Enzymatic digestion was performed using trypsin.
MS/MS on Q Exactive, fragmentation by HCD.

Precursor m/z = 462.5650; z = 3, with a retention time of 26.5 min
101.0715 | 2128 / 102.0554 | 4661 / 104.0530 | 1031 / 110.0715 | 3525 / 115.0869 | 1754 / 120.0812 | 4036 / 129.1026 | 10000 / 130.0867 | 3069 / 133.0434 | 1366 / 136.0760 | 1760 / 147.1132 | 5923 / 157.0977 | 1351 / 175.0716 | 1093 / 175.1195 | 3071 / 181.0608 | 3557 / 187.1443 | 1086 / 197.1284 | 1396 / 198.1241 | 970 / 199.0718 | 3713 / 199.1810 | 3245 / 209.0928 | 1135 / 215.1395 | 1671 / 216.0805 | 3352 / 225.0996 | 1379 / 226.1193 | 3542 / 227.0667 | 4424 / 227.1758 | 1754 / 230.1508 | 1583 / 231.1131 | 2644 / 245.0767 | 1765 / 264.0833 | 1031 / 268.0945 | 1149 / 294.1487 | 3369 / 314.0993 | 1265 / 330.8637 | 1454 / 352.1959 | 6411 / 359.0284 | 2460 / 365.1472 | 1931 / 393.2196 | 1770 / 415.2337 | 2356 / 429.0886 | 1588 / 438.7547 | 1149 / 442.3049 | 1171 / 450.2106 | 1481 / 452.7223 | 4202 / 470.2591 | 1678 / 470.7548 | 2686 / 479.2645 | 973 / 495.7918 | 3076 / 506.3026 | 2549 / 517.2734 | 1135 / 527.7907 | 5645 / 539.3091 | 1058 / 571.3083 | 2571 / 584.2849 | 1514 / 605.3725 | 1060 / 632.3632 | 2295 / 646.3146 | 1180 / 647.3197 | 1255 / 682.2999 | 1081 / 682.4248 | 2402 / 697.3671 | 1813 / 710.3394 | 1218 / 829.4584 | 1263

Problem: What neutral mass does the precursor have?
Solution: Evaluating 3 × (m/z − 1.00728) gives 1384.673 Da.

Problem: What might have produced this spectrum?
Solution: {"EDSPQSHVLVM[+15.9949]K": "secure, 99%"}

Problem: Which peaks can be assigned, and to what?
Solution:
ion	m/z
immonium Q	101.0715
a1	102.0554
immonium M	104.0530
immonium H	110.0715
y1-H2O	129.1026
y1-NH3	130.0867
y1	147.1132
b2-H2O	227.0667
y2-CH4SO	230.1508
b2	245.0767
y2	294.1487
b3-H2O	314.0993
y9 3+	352.1959
y3	393.2196
y7 2+	415.2337
y4-CH4SO	442.3049
int(PQSH)	450.2106
y8-H2O 2+	470.2591
y8-NH3 2+	470.7548
y8 2+	479.2645
y9-CH4SO 2+	495.7918
y4	506.3026
y9 2+	527.7907
y10-CH4SO 2+	539.3091
y10 2+	571.3083
y5	605.3725
y7	829.4584